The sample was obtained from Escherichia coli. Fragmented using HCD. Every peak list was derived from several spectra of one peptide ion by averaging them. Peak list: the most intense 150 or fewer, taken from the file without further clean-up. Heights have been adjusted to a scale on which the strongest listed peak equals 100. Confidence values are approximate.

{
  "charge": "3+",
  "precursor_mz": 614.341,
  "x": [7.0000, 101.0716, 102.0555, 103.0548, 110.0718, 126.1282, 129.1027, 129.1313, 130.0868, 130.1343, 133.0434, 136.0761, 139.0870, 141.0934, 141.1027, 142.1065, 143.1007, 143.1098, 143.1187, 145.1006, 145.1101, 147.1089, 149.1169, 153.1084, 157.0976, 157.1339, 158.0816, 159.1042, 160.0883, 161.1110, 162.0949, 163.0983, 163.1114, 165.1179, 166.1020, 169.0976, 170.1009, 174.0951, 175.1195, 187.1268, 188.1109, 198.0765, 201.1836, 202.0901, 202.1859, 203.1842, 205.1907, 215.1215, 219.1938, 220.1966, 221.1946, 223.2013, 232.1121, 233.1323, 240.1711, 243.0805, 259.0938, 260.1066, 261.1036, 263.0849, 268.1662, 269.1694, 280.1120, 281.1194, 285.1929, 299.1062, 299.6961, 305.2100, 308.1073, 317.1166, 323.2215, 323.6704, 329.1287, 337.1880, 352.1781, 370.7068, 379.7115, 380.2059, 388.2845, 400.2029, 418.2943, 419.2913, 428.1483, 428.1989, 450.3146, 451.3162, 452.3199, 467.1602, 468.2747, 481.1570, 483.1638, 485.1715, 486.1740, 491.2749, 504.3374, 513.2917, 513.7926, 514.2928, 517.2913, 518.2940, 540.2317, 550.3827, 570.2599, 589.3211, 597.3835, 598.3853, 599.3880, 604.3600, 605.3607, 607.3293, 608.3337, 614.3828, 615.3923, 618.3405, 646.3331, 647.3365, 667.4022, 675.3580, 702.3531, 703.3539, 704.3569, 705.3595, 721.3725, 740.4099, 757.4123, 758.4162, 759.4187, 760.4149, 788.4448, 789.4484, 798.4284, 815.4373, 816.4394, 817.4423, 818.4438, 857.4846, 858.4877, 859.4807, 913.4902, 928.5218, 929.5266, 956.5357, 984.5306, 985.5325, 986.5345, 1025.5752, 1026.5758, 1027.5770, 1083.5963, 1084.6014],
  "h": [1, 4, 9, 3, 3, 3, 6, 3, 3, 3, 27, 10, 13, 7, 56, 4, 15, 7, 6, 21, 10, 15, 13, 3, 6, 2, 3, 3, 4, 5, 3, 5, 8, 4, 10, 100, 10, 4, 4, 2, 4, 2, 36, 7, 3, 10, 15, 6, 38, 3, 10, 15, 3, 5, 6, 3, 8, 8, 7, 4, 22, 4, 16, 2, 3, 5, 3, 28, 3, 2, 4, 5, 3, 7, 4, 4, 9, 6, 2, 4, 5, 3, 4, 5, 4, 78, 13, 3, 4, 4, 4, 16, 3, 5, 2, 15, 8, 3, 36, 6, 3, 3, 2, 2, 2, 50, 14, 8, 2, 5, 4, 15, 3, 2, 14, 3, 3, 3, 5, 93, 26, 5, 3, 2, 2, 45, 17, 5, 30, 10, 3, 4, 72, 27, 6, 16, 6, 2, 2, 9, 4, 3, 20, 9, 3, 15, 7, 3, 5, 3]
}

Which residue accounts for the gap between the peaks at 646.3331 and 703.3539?
Gap 57.0208: glycine (G), residue mass 57.0215.

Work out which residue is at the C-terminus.
Lysine (K)

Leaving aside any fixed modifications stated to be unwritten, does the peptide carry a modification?
Yes, the peptide is modified: an iTRAQ 8-plex tag on the N-terminus, carbamidomethylation on C9 and an iTRAQ 8-plex tag on K11.

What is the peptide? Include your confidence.
(+304.21)-PDEGIPAVC(+57.02)FK(+304.21) (confidence 0.99)

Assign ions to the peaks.
* 451.3162 = y1
* 598.3853 = y2
* 299.6961 = y2 2+
* 758.4162 = y3
* 379.7115 = y3 2+
* 857.4846 = y4
* 928.5218 = y5
* 1025.5752 = y6
* 513.2917 = y6 2+
* 517.2913 = b2
* 646.3331 = b3
* 703.3539 = b4
* 816.4394 = b5
* 913.4902 = b6
* 984.5306 = b7
* 1083.5963 = b8
* 740.4099 = y3-H2O
* 798.4284 = b5-H2O
* 618.3405 = a3
* 675.3580 = a4
* 788.4448 = a5
* 956.5357 = a7
* 268.1662 = GIP internal
* 428.1989 = PAVC(+57.02) internal
* 102.0555 = imm. E
* 133.0434 = imm. C(cam)
* 305.2100 = cleaved tag
* 269.1694 = GIP internal M+1
* 452.3199 = y1 M+1
* 513.7926 = y6 2+ M+1
* 514.2928 = y6 2+ M+2
* 518.2940 = b2 M+1
* 599.3880 = y2 M+1
* 647.3365 = b3 M+1
* 704.3569 = b4 M+1
* 705.3595 = b4 M+2
* 759.4187 = y3 M+1
* 760.4149 = y3 M+2
* 789.4484 = a5 M+1
* 817.4423 = b5 M+1
* 818.4438 = b5 M+2
* 858.4877 = y4 M+1
* 859.4807 = y4 M+2
* 929.5266 = y5 M+1
* 985.5325 = b7 M+1
* 986.5345 = b7 M+2
* 1026.5758 = y6 M+1
* 1027.5770 = y6 M+2
* 1084.6014 = b8 M+1

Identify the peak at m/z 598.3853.
The ion observed at m/z 598.3853 is y2. It represents the last 2 residues (FK), charge 1+.

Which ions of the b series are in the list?
b2, b3, b4, b5, b6, b7 and b8.

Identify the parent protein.
Glutamate decarboxylase alpha (gadA, P69908), residues 371 to 381 (not unique: other genes encoding it, 1).